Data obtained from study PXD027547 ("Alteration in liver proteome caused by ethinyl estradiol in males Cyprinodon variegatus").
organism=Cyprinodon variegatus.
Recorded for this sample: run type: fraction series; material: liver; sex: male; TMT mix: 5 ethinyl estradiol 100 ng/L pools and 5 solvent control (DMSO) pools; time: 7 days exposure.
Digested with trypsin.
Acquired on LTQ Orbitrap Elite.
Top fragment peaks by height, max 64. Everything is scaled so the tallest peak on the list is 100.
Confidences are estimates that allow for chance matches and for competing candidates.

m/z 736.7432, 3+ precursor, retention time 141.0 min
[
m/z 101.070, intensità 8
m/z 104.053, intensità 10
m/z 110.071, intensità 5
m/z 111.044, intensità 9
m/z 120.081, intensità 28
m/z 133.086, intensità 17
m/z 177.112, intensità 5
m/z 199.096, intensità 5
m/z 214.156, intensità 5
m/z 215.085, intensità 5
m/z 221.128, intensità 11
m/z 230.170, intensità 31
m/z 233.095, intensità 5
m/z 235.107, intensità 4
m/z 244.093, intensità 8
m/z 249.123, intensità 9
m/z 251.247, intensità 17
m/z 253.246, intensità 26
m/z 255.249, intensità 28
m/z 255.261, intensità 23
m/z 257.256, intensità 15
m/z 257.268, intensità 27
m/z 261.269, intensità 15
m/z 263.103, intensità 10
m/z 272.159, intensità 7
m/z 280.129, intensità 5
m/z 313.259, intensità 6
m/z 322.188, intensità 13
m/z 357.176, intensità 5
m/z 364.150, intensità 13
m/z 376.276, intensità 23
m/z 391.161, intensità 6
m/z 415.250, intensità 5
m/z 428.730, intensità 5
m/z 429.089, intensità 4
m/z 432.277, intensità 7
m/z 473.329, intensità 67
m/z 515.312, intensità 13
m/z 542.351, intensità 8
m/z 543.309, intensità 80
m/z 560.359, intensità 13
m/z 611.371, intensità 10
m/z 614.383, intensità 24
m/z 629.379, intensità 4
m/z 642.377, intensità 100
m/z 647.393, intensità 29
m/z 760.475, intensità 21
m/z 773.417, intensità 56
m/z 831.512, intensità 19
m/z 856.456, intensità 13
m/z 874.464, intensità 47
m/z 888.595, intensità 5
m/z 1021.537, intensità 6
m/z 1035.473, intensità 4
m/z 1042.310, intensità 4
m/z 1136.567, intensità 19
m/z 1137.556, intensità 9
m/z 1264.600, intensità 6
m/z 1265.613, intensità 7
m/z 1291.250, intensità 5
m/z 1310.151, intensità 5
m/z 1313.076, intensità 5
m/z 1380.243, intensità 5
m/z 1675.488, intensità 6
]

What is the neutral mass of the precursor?
It is 2207.208 Da, since (m/z − 1.00728) × 3 gives that value.

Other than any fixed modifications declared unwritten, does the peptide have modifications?
Reportable modification: yes; a TMT 6/10/11-plex tag on the N-terminus and a TMT 6/10/11-plex tag on K17.

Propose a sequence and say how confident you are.
  [TMT6plex]-AGGQVMTFDQLALSSPK[TMT6plex] | high, 99%

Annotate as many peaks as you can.
101.070 imm Q; 104.053 imm M; 120.081 imm F; 215.085 int MT-H2O; 221.128 int TF-CO; 230.170 whole tag; 233.095 int MT; 235.107 int FD-CO; 244.093 int DQ; 249.123 int TF; 263.103 int FD; 272.159 int ALS; 357.176 int DQL; 364.150 int TFD; 376.276 y1; 391.161 int FDQ; 415.250 b3; 473.329 y2; 515.312 a4; 542.351 y3-H2O; 543.309 b4; 560.359 y3; 614.383 a5; 629.379 y4-H2O; 642.377 b5; 647.393 y4; 760.475 y5; 773.417 b6; 831.512 y6; 856.456 b7-H2O; 874.464 b7; 1021.537 b8; 1136.567 b9

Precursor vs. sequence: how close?
The error is +2.3 ppm, given a calculated m/z of 736.7415.

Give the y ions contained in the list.
y1, y2, y3, y4, y5 and y6.